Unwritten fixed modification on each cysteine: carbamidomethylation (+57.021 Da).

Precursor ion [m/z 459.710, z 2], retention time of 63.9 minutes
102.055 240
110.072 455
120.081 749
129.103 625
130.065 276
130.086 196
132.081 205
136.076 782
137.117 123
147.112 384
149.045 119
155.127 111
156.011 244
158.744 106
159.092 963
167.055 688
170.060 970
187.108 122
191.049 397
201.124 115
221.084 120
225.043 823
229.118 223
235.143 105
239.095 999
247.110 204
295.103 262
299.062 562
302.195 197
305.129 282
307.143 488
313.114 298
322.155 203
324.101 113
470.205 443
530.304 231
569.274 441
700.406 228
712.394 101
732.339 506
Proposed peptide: WYVYCK - 90%
Source protein: Large ribosomal subunit protein bL36m (MRPL36, Q9P0J6)
Species: Homo sapiens
Precursor neutral mass: 917.405 Da
Order not fixed by the main ion series: none
Peak assignments: 159.092 [imm(W)], 136.076 [imm(Y)], 129.103 [y1-H2O], 732.339 [y5], 307.143 [y2], 470.205 [y3], 569.274 [y4], 147.112 [y1], 322.155 [a2], 130.086 [y1-NH3]

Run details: Origin (species): Homo sapiens. Enzyme used for proteolysis: trypsin. Fragmentation method: HCD.